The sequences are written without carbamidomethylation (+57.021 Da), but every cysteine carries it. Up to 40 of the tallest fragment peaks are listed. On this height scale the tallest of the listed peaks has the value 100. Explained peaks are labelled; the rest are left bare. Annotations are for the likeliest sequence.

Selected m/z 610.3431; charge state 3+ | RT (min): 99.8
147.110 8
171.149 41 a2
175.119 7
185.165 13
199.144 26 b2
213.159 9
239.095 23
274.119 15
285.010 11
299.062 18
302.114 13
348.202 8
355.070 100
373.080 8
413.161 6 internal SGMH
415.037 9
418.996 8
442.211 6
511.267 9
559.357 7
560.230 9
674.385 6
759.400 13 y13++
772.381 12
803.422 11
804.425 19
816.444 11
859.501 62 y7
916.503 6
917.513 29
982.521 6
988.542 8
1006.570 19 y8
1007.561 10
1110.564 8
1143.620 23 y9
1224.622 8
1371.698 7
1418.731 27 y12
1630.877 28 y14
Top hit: VVLVSGMHFPIQNFIK
Est. probability: 90%
Modifications: none | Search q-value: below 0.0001 | Order not fixed by the main ion series: S5-M7, P10-K16

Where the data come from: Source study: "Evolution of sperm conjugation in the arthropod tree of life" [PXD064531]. Conditions of this sample: organism: Cuerna striata; material: spermatostyles (pooled from several males); extract: SDS-PAGE gel slice, in-gel tryptic digest; fraction: gel slice 2. Proteins were proteolysed with trypsin. These spectra were measured on Orbitrap Fusion Lumos.